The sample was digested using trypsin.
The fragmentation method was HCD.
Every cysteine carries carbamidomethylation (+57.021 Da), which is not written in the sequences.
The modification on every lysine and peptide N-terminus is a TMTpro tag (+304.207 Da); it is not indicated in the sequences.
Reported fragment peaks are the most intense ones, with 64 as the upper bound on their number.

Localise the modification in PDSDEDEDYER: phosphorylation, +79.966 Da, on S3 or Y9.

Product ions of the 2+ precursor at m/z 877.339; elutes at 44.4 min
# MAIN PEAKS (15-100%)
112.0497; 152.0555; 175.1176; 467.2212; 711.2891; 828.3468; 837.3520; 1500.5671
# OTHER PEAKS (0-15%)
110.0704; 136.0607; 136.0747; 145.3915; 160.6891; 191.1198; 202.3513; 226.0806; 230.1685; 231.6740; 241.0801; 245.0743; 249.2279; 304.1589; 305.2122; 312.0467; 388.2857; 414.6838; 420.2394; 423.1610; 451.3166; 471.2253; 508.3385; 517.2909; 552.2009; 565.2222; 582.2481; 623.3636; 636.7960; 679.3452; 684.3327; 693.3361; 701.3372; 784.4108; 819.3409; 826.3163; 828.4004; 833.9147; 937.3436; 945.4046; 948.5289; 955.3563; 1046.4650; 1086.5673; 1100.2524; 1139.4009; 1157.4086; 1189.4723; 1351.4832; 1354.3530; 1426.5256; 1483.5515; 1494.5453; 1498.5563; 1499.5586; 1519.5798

Localized to S3: PDS[Phospho]DEDEDYER. The signal assigned to y3 at 467.2212, y5 at 711.2891 and y7 at 955.3563 is compatible with S3 and not with Y9.

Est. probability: 99%
Assignments: y1 at 175.1176 | y2 at 304.1589 | y3 at 467.2212 | y4 at 582.2481 | y5 at 711.2891 | y6 at 826.3163 | y7 at 955.3563 | b2 at 517.2909 | y4-NH3 at 565.2222 | y7-H2O at 937.3436 | y9-H3PO4 at 1139.4009 | b4-H3PO4 at 701.3372 | b6-H3PO4 at 945.4046 | b8-H3PO4 at 1189.4723 | prec-H3PO4++ at 828.3468 | int. DE at 245.0743 | immonium Y at 136.0747 | whole tag at 305.2122